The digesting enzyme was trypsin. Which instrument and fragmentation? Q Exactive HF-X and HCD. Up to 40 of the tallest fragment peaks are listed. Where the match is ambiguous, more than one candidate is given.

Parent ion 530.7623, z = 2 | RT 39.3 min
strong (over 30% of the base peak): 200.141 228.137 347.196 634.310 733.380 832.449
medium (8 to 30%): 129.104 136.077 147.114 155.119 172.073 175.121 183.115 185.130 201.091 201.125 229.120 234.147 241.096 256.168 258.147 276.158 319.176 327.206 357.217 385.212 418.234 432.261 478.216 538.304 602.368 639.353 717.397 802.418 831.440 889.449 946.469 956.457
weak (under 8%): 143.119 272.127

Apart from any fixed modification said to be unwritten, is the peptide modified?
No modification to report.

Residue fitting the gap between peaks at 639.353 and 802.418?
The difference is 163.065, which corresponds to tyrosine (Y), residue mass 163.063.

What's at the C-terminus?
That is arginine (R).

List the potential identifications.
NGSYTSYLR
Estimated probability: 99%

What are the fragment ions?
136.077: imm(Y), 172.073: b2+, 175.121: y1+, 241.096: b3-H2O+, 538.304: y4+, 639.353: y5+, 802.418: y6+, 889.449: y7+, 946.469: y8+
Probably co-isolated: NIVVGVDESK, 2+, precursor 530.29. Ions: 147.114: y1+, 228.137: b2+, 234.147: y2+, 327.206: b3+, 478.216: y4+, 634.310: y6+, 733.380: y7+, 832.449: y8+